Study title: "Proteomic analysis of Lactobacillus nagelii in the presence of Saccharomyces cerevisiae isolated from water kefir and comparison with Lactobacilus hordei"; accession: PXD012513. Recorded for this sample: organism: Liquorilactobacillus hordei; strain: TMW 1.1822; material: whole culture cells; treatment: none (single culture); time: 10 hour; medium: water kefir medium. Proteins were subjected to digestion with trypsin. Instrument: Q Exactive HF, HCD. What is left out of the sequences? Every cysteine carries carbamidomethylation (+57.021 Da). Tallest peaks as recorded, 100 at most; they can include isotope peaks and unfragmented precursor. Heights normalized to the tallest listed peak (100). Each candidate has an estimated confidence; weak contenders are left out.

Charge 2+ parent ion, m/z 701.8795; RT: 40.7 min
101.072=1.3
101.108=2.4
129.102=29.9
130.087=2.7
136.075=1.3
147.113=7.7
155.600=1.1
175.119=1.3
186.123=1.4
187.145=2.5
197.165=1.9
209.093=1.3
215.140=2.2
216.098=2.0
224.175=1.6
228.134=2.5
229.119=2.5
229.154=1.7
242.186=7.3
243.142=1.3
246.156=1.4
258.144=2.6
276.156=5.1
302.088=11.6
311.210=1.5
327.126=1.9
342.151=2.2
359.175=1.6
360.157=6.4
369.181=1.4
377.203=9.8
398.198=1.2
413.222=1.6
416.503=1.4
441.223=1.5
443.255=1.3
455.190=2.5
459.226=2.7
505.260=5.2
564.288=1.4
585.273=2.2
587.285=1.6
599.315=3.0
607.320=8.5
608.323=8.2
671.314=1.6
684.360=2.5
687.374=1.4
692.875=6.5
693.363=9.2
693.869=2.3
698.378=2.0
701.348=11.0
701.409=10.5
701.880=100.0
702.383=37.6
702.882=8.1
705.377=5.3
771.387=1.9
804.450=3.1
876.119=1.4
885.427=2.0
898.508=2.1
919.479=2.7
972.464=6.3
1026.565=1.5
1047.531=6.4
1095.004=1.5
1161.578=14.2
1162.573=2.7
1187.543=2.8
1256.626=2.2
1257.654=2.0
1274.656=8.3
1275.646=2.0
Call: KLNGADVSLQTEK - 99%
Precursor mass error: -1.4 ppm
Backbone bonds with an ion: 10 of 12
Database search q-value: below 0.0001
Protein match: D-3-phosphoglycerate dehydrogenase (BSQ49_11115, A0A3Q8CDC4)
Protein positions: 110-122
Residues the ladder does not order: G4-A5, S8-L9
Ions assigned: 101.072 imm Q; 101.108 a1; 129.102 y1-H2O; 130.087 y1-NH3; 147.113 y1; 224.175 b2-H2O; 228.134 int. LN; 242.186 b2; 258.144 y2-H2O; 276.156 y2; 377.203 y3; 505.260 y4; 599.315 b6; 687.374 y6-H2O; 692.875 p-H2O²⁺; 693.363 p-NH3²⁺; 693.869 p-NH3²⁺ iso1; 698.378 b7; 701.880 p²⁺; 702.383 p²⁺ iso1; 702.882 p²⁺ iso2; 705.377 y6; 804.450 y7; 898.508 b9; 919.479 y8; 1026.565 b10; 1047.531 y10; 1161.578 y11; 1162.573 y11 iso1; 1274.656 y12